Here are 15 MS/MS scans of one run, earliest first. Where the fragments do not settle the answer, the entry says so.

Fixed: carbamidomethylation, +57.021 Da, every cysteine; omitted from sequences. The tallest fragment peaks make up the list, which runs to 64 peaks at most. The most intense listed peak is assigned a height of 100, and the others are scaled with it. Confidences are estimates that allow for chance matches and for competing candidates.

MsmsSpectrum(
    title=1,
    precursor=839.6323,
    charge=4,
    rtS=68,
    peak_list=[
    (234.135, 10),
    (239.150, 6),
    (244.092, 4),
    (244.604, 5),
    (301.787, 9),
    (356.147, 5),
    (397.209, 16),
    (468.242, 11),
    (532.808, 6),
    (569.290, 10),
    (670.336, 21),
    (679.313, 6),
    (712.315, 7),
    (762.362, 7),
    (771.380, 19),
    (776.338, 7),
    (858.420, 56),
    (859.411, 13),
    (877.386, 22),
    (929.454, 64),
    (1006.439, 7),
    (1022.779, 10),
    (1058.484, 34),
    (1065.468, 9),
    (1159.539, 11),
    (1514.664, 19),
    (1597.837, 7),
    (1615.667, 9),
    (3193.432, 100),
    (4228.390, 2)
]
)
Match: unassigned

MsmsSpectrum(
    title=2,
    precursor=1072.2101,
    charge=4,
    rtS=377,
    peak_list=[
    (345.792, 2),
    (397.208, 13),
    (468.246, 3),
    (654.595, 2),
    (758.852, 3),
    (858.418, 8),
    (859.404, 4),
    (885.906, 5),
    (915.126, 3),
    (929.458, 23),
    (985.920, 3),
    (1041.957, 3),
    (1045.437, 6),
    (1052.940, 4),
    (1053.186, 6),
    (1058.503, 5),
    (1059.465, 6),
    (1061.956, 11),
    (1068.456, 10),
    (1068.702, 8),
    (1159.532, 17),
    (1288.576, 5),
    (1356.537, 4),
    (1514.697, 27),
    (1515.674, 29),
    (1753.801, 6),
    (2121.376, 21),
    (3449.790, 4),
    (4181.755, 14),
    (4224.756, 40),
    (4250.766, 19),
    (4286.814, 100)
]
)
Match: no confident match

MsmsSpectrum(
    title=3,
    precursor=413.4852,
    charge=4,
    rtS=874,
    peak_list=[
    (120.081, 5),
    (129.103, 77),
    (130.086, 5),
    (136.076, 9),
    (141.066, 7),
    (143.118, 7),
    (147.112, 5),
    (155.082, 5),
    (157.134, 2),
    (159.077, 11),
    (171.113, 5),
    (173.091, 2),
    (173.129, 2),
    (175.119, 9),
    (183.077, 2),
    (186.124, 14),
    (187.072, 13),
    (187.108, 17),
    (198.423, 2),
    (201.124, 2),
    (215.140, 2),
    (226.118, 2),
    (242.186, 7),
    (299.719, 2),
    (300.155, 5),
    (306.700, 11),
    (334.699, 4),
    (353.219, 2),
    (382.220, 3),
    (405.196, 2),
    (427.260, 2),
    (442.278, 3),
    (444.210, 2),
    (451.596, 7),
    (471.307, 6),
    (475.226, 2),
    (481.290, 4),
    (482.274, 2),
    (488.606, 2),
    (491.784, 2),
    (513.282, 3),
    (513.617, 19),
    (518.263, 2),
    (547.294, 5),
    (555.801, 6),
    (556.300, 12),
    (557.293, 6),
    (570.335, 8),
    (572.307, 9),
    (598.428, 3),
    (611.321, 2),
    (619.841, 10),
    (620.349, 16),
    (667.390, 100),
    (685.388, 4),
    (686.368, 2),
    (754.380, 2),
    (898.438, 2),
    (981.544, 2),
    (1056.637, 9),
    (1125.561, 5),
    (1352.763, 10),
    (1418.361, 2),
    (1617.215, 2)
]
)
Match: unassigned

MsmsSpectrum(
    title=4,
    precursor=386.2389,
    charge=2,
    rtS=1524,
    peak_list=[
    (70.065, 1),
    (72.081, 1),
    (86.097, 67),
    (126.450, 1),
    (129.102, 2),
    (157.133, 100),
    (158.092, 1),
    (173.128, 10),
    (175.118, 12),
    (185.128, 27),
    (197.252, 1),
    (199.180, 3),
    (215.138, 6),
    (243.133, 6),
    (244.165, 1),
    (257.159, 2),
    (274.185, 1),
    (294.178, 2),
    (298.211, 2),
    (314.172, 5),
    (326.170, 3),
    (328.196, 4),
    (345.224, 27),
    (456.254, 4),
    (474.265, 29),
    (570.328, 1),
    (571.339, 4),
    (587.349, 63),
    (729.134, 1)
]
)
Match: AILEAVR
Probability correct: 0.90
Close rivals: -
Assignments: {"72.08": "V immonium", "86.10": "L/I immonium", "157.13": "a2", "158.09": "y1-NH3", "175.12": "y1", "185.13": "b2", "215.14": "int. LE-CO", "243.13": "int. LE", "257.16": "y2-NH3", "274.19": "y2", "294.18": "y5++", "298.21": "b3", "314.17": "int. LEA", "328.20": "y3-NH3", "345.22": "y3", "456.25": "y4-H2O", "474.27": "y4", "570.33": "y5-NH3", "587.35": "y5"}

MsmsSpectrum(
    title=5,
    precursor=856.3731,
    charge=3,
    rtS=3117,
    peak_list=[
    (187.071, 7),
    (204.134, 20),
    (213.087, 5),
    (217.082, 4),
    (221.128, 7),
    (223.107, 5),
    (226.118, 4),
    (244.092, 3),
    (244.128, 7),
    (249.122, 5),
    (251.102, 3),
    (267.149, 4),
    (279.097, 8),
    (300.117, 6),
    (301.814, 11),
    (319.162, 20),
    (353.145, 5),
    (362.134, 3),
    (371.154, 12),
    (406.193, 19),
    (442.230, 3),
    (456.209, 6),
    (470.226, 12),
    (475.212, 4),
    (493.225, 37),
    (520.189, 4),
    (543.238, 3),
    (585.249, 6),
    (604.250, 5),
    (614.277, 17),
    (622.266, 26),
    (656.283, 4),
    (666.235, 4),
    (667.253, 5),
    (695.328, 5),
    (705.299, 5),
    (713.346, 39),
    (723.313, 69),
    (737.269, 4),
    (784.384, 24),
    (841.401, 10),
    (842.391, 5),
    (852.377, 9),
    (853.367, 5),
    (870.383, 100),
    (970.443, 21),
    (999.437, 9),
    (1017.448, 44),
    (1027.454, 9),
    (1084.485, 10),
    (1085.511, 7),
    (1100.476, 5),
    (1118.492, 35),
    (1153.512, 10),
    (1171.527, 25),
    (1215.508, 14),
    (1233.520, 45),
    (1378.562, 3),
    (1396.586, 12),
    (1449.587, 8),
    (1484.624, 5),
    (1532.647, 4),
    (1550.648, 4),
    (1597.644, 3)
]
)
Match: unassigned

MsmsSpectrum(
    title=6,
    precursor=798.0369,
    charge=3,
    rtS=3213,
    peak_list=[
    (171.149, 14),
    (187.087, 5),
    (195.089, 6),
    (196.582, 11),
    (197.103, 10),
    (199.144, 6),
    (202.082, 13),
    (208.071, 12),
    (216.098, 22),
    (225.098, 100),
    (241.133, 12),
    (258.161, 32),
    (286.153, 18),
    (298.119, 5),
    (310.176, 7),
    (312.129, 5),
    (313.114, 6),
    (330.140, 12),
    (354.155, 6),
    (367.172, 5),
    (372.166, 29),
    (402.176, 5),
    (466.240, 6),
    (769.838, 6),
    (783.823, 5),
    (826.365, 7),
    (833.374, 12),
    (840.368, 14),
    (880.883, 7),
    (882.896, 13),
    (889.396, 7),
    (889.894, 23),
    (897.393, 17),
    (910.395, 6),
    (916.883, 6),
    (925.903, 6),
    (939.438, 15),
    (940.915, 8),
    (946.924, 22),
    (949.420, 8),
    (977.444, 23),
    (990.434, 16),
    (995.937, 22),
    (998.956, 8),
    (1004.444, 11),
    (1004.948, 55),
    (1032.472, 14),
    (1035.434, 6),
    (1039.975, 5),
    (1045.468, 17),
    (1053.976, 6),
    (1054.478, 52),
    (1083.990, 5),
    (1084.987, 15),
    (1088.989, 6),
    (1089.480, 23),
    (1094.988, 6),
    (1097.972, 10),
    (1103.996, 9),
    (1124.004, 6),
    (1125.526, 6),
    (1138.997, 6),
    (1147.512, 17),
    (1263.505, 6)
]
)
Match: no confident match

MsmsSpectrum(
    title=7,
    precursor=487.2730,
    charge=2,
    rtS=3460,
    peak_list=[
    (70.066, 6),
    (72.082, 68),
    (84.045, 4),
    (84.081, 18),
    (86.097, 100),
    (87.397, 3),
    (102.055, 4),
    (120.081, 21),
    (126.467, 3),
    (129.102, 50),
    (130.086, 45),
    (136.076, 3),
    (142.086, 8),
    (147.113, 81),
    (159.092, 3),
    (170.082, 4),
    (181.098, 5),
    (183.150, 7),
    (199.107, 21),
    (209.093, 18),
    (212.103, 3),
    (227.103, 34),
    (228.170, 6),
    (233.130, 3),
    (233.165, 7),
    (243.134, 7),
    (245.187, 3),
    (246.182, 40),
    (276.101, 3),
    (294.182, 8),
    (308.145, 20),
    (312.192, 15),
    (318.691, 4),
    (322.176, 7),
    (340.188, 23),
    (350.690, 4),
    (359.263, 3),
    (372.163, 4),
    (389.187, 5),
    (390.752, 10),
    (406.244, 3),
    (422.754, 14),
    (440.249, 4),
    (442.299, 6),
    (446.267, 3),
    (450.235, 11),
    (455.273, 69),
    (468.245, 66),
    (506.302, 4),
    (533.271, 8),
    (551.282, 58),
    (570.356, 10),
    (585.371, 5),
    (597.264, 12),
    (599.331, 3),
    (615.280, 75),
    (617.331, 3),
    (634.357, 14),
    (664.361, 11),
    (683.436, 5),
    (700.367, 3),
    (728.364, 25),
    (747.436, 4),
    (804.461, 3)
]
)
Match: unidentified

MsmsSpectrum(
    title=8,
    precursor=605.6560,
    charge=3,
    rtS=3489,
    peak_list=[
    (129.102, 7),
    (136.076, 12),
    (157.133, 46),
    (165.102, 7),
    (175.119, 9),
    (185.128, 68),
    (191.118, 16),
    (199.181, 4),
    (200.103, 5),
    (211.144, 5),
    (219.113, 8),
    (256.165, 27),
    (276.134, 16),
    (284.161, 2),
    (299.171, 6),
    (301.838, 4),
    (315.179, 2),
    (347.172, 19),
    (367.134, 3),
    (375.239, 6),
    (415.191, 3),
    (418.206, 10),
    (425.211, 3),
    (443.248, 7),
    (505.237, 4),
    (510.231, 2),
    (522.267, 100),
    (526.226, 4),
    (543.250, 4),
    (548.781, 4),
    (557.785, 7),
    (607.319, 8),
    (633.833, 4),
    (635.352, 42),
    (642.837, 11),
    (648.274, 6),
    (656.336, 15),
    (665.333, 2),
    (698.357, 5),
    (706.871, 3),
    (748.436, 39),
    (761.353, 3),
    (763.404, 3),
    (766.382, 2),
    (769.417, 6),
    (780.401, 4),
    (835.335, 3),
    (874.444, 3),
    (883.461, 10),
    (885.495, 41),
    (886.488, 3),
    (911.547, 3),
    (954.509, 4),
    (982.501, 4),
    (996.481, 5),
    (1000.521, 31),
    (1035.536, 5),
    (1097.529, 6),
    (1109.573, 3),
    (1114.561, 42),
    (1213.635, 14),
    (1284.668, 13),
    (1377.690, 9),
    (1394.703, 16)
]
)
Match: no confident match

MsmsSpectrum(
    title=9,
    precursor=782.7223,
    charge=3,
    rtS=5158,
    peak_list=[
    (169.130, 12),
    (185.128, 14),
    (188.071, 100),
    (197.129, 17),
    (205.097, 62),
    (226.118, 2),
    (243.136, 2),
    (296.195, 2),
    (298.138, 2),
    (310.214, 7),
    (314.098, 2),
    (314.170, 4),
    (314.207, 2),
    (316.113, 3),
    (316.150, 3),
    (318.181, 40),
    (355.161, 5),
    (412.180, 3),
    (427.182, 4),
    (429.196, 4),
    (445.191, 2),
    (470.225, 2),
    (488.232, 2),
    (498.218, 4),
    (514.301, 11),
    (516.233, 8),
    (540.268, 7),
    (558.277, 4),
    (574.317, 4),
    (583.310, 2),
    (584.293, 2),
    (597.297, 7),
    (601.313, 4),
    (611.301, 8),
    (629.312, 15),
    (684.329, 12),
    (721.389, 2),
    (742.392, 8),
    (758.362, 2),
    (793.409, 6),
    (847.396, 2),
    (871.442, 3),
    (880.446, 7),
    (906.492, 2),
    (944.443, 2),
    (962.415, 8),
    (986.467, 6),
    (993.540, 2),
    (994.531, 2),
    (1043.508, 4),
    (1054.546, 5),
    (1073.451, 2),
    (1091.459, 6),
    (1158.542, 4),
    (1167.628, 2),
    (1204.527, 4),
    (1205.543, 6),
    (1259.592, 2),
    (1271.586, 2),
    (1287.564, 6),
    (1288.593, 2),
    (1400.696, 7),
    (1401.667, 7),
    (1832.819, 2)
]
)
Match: unknown

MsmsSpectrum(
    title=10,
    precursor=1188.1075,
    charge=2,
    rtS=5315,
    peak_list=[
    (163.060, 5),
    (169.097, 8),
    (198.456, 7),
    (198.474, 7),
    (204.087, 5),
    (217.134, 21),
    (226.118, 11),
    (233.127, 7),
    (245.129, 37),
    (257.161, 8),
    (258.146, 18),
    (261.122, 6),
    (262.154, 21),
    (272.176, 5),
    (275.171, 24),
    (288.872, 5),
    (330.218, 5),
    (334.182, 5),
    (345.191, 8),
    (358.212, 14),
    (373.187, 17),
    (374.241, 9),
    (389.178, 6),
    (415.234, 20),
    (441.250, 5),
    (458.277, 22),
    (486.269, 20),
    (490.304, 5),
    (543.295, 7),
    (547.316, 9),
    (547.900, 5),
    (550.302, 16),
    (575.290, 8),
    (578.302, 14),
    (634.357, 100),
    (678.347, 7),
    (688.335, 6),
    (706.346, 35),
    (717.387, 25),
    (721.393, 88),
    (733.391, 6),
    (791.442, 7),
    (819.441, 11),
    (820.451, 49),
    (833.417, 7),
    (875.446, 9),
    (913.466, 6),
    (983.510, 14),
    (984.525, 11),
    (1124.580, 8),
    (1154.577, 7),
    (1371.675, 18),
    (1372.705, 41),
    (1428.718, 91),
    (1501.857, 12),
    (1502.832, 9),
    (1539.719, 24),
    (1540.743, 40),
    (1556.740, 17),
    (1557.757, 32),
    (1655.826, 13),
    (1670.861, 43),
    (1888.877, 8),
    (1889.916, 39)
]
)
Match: no peptide assigned

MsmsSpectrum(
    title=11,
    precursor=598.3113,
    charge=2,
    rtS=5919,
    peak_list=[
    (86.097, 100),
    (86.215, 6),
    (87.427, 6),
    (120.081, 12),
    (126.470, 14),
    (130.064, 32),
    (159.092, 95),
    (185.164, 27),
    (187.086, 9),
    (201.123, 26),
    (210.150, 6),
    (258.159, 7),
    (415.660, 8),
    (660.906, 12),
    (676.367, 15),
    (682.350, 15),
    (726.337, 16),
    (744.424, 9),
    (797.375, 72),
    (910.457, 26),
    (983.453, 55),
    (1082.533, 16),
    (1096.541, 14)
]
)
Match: none found

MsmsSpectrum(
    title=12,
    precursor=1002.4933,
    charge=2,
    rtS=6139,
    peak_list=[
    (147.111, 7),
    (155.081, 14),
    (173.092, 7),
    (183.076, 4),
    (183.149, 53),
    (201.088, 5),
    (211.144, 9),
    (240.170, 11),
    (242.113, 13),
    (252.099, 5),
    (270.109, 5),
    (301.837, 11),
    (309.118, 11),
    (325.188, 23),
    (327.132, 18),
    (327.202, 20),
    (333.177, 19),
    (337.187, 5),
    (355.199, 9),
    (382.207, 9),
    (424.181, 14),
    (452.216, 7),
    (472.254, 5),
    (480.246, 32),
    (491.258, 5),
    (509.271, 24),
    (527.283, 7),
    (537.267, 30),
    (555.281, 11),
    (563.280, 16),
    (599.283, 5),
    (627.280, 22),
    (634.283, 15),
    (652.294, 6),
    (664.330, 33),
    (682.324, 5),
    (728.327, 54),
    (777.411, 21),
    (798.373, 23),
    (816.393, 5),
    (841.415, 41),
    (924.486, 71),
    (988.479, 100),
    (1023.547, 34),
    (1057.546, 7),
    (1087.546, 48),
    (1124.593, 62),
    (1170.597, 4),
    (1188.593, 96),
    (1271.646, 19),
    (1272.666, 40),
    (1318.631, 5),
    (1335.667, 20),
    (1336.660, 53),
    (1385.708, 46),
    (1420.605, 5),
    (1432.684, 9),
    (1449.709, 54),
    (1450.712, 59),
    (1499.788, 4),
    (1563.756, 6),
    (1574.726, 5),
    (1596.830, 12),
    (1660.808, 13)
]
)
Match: unidentified

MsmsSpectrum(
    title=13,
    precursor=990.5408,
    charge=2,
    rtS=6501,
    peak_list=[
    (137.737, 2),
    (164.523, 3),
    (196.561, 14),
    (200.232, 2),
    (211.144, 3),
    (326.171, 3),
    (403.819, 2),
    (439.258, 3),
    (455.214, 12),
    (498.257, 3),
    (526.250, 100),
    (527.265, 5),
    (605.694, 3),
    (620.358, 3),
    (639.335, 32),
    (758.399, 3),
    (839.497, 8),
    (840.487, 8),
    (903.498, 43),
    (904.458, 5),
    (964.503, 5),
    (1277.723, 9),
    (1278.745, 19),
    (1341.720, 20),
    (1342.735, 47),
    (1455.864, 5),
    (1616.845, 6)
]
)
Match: none found

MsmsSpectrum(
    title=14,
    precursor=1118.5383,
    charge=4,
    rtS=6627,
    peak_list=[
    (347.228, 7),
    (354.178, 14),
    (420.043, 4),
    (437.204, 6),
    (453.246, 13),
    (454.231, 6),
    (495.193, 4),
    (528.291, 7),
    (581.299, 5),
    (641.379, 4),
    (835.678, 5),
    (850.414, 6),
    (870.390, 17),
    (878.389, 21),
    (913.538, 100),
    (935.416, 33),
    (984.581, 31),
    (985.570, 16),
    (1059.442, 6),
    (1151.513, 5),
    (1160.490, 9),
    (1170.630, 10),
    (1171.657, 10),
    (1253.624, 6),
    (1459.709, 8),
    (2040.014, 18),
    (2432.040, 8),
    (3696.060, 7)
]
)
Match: unidentified

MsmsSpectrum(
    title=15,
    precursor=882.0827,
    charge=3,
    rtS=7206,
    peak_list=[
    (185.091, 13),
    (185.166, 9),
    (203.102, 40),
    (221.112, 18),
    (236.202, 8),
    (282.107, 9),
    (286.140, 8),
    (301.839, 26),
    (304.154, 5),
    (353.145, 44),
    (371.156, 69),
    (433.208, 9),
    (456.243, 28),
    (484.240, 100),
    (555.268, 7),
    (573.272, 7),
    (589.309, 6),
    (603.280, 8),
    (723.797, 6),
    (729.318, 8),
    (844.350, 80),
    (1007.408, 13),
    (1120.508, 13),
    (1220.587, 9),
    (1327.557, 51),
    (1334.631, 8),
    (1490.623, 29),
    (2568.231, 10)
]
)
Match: no peptide assigned

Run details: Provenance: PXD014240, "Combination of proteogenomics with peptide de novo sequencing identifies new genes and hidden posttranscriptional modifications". Material from Sordaria macrospora was analysed. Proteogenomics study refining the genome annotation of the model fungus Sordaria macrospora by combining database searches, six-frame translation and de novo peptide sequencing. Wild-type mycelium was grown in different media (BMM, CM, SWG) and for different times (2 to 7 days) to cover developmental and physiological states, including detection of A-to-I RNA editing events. Sample details: strain: R19027 (wild type); genotype: wild type; genome: PRJNA391581; material: mycelium; time: 7 days; medium: BMM liquid medium; method: trypsin digestion, pH 8. Proteolysis was carried out with trypsin.